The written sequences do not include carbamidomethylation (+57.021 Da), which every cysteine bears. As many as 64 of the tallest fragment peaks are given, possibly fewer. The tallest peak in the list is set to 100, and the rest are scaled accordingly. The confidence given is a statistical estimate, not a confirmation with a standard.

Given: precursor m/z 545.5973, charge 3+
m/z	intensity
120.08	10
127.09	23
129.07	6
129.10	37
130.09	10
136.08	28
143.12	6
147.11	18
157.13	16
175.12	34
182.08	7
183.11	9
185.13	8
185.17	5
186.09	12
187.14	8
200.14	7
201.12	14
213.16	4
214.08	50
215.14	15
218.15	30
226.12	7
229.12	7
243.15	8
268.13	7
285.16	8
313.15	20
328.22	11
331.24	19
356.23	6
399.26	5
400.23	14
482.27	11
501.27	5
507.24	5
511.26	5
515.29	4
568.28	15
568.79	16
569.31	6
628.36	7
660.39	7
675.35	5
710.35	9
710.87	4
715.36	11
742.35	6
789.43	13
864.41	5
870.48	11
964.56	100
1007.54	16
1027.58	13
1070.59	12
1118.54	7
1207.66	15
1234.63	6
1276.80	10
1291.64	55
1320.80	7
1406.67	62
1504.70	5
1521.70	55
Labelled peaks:
- 175.12: y1
- 568.28: y9^2
- 1291.64: y11
- 1406.67: y12
- 1521.70: y13
- 229.12: b2
- 742.35: y6-NH3
- 201.12: a2
- 285.16: int(GVQ)
- 120.08: Imm-F
Suggested sequence: LDDGVQTFPDRTDR [90%]
Theoretical neutral mass: 1633.7696 Da | Mass error: +0.3 ppm | Bonds covered: 5 of 13 | Order taken from the database: G4-V5, Q6-D13

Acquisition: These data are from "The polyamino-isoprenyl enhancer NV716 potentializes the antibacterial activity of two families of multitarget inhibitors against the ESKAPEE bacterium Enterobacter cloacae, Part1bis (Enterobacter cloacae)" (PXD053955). Sample from Enterobacter cloacae. Sample conditions: strain: ATCC 23355; material: cell lysate; extract: streptavidin enrichment of click-labelled proteins. Protease: trypsin. MS instrument: Q Exactive Plus. These are deconvoluted peaks, so an ion of higher charge, the precursor included, can appear at its 1+ m/z.